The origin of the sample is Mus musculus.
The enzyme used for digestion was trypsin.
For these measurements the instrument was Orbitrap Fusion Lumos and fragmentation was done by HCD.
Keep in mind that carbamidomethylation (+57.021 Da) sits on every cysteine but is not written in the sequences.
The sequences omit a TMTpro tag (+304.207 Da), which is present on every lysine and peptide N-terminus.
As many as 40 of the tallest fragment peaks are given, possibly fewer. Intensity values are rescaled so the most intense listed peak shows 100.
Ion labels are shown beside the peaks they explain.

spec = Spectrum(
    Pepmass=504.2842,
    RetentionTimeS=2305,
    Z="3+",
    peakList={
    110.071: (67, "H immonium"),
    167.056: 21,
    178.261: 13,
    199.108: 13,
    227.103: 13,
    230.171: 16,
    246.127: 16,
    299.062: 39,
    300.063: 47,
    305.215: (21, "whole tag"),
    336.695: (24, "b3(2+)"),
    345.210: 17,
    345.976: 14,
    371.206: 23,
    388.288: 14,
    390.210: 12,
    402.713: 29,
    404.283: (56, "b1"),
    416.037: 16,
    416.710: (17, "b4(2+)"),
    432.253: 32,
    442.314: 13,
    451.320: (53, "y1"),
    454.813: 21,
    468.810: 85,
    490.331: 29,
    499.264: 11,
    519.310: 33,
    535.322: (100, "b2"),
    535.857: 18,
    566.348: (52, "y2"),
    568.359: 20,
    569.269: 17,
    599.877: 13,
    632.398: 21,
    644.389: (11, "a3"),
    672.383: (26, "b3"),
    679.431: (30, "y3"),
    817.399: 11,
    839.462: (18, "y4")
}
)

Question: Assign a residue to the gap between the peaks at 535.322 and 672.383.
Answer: Gap: 137.061 | Match: histidine (H) | Residue mass: 137.059

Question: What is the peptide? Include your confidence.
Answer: VMHCLDK (prob. 0.99)

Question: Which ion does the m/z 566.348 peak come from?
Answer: m/z 566.348 is y2: the last 2 residues (DK), charge 1+.

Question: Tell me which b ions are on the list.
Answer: b1, b2, b3 and b4.